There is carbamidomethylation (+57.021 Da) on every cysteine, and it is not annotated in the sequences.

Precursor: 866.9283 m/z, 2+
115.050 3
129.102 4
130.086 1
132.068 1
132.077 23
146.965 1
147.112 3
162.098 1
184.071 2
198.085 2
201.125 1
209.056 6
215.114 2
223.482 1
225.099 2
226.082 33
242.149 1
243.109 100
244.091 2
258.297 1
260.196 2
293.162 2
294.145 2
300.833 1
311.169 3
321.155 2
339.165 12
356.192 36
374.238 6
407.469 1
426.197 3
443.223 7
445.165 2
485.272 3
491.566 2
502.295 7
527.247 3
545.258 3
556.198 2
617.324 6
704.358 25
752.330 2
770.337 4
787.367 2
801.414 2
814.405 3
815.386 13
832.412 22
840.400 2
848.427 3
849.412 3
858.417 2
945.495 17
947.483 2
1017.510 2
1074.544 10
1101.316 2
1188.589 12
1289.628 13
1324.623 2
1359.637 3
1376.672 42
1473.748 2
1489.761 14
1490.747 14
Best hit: NQISTNEIQSDQNLK with an M+1 precursor (90%)
Formula: C70H118N22O29
Explained intensity: 81%
Measured neutral mass: 1731.842 Da (M+1 peak)
Fragment assignments:
  129.102 y1-H2O
  130.086 y1-NH3
  147.112 y1
  201.125 internal IS
  215.114 a2
  225.099 b2-H2O
  226.082 b2-NH3
  242.149 internal QI
  243.109 b2
  244.091 internal NE
  260.196 y2
  339.165 b3-NH3
  356.192 b3
  374.238 y3
  426.197 b4-NH3
  443.223 b4
  445.165 internal SDQN
  485.272 y4-NH3
  502.295 y4
  527.247 b5-NH3
  617.324 y5
  704.358 y6
  770.337 b7-NH3
  787.367 b7
  814.405 y7-H2O
  815.386 y7-NH3
  832.412 y7
  945.495 y8
  1074.544 y9
  1188.589 y10
  1289.628 y11
  1359.637 y12-NH3
  1376.672 y12
  1489.761 y13

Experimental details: The sample was prepared from Homo sapiens. Method used for fragmentation: HCD.